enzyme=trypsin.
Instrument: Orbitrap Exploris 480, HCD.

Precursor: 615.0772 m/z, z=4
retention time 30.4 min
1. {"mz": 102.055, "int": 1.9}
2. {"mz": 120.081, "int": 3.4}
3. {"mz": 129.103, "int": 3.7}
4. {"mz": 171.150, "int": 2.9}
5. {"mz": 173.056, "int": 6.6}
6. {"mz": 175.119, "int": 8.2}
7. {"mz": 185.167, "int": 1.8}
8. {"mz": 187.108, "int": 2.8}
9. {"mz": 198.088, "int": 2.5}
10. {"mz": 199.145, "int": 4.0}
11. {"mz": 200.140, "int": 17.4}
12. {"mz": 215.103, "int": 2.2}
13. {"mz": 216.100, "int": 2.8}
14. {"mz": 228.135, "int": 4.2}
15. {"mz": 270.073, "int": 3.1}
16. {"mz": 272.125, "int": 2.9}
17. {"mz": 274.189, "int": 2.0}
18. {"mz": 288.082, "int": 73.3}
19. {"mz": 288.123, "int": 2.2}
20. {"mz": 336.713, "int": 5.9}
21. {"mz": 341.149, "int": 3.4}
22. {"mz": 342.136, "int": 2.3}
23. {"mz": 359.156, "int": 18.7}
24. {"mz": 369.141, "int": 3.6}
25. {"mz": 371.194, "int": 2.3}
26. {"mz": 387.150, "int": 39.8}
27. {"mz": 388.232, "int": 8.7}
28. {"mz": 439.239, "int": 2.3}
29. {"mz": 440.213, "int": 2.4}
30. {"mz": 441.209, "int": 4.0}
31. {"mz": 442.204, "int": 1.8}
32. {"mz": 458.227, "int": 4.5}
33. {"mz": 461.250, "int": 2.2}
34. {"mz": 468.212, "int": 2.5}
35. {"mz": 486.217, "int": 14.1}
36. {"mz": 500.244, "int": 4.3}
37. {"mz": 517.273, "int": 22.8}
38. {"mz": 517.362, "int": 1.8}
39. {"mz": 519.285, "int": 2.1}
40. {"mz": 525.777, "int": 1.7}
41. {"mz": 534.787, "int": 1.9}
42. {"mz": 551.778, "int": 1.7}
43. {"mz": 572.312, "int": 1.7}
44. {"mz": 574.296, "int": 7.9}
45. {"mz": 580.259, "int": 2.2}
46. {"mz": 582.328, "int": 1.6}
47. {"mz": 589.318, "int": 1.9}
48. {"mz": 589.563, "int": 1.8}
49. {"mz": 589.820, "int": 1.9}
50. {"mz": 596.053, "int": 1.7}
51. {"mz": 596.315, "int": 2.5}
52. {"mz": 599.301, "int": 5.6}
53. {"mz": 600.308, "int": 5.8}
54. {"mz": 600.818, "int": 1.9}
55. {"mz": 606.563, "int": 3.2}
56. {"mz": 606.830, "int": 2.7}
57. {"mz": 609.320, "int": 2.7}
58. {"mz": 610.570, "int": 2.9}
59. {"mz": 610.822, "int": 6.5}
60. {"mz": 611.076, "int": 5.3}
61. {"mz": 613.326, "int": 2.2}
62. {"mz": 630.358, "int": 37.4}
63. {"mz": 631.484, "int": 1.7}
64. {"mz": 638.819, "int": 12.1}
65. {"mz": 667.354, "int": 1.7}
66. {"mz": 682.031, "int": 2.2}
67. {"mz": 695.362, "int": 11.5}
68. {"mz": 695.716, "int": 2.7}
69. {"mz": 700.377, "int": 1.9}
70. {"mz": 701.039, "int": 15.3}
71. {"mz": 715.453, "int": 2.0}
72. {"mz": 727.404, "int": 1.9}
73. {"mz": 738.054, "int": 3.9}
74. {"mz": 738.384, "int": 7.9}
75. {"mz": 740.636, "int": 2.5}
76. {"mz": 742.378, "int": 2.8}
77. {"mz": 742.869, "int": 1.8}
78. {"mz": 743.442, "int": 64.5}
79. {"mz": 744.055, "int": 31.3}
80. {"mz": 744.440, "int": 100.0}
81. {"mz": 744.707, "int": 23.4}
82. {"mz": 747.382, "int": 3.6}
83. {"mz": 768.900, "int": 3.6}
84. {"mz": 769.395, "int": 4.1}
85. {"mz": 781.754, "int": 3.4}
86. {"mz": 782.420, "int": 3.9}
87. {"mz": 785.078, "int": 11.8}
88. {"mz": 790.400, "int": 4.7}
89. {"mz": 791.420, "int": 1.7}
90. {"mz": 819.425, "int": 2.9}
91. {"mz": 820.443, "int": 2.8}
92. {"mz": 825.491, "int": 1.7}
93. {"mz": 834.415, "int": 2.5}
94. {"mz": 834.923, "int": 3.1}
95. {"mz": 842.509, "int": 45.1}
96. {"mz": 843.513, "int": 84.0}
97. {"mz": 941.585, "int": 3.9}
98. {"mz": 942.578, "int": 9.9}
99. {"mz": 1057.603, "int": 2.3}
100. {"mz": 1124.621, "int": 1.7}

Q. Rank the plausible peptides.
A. NLEGLRHTFIEGSICDRELVR - strong, 90%

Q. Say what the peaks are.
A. 102.055 [imm E], 120.081 [imm F], 175.119 [y1], 200.140 [a2], 228.135 [b2], 274.189 [y2], 336.713 [y5 2+], 461.250 [b8 2+], 525.777 [b9-H2O 2+], 534.787 [b9 2+], 574.296 [y10 2+], 582.328 [b10-H2O 2+], 610.570 [precursor-H2O 4+], 610.822 [precursor-NH3 4+], 611.076 [precursor-NH3 4+ iso1], 638.819 [y11 2+], 682.031 [y17 3+], 695.362 [y12 2+], 701.039 [y18 3+], 744.055 [y19 3+], 768.900 [y13 2+], 769.395 [y13 2+ iso1], 781.754 [y20 3+], 819.425 [y14 2+], 820.443 [b7]

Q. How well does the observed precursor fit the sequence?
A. The theoretical m/z is 615.0721, which gives an error of +8.2 ppm.

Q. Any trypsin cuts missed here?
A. It contains 2, located after R6 and R17.